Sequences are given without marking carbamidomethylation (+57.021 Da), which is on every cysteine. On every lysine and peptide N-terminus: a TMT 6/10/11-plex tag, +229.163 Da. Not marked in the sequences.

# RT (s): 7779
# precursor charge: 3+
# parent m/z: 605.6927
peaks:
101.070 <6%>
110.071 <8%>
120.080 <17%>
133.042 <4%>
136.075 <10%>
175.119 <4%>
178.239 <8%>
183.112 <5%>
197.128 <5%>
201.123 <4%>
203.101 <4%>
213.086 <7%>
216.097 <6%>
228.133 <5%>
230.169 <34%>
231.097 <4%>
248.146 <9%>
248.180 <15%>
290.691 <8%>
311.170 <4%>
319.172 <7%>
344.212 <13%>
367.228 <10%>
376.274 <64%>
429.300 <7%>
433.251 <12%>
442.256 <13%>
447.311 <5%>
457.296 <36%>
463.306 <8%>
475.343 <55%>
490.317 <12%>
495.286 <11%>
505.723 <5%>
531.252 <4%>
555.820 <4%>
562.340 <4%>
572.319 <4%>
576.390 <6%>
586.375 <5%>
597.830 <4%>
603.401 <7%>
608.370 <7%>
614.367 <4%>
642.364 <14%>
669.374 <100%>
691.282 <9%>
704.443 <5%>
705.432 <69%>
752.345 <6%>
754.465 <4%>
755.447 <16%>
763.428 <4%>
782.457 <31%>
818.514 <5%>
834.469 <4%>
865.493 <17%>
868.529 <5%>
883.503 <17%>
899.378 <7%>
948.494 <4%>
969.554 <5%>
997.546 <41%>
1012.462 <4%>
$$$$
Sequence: NLPDITNITEVK
Posterior probability: 99%
Modifications: only the fixed ones; Chemical formula: C75[13C]8H141N17[15N]2O25; Calculated monoisotopic mass: 1814.0555 Da; Mass error: +0.4 ppm; Share of listed intensity explained: 63%; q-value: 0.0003; Protein: TP53RK binding protein (TPRKB, A0ABI7XF25); Taxon: Felis catus; Order not shown by the fragments: P3-D4, T9-E10
Annotated peaks: 376.274 [y1 +K], 475.343 [y2 +V], 705.432 [y4 +TE], 818.514 [y5 +I], 344.212 [b1 +N], 457.296 [b2 +L], 669.374 [b4 +PD], 782.457 [b5 +I], 883.503 [b6 +T], 997.546 [b7 +N], 586.375 [y3-H2O], 865.493 [b6-H2O], 429.300 [a2], 754.465 [a5], 969.554 [a7], 203.101 [int. TE-CO], 213.086 [int. PD], 216.097 [int. TN], 228.133 [int. NI], 231.097 [int. TE], 230.169 [whole tag]

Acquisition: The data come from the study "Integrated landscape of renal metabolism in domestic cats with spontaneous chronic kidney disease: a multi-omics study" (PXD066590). The biological source of the sample is Felis catus. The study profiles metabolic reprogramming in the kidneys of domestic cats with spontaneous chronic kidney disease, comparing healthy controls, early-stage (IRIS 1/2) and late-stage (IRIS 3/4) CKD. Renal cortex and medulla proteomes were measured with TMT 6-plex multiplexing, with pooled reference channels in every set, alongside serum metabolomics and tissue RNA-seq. Sample details: material: kidney cortex. Proteolysis: trypsin. The spectra were recorded on Orbitrap Fusion Lumos.